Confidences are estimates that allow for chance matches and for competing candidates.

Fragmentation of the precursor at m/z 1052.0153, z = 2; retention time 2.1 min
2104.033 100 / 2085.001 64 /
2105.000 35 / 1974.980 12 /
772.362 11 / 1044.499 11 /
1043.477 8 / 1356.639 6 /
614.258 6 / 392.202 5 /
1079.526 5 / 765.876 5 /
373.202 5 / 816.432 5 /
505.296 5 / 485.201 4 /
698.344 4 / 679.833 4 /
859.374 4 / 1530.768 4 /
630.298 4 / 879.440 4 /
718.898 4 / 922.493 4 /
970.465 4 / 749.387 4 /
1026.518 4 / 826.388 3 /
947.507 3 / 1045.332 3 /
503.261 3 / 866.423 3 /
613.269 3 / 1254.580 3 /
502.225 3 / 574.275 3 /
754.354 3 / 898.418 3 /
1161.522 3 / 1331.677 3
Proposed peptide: QMIEAGAAAVHFEDQLSSAK
How sure: very likely
Modifications: none
Formula: C90H143N25O31S
Error: +2.8 ppm
Order taken from the database: M2-E4, A9-H11, F12-Q15, L16-K20
Ions assigned: {"y19": 1974.98, "b8": 772.36, "b11": 1079.53, "y15 2+": 765.88, "y5": 505.30, "b4-NH3": 485.20, "y15": 1530.77, "b6": 630.30, "b19-NH3 2+": 970.47, "b9-NH3": 826.39, "b6-NH3": 613.27, "b4": 502.23, "b8-H2O": 754.35, "y12": 1331.68}

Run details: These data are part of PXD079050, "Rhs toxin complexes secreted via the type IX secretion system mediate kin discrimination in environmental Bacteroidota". Sample origin: Chryseobacterium nematophagum. Conditions of this sample: material: culture supernatant (secreted proteins); time: overnight culture; extract: TCA precipitation. Protease for the digest: trypsin. Acquired on timsTOF HT.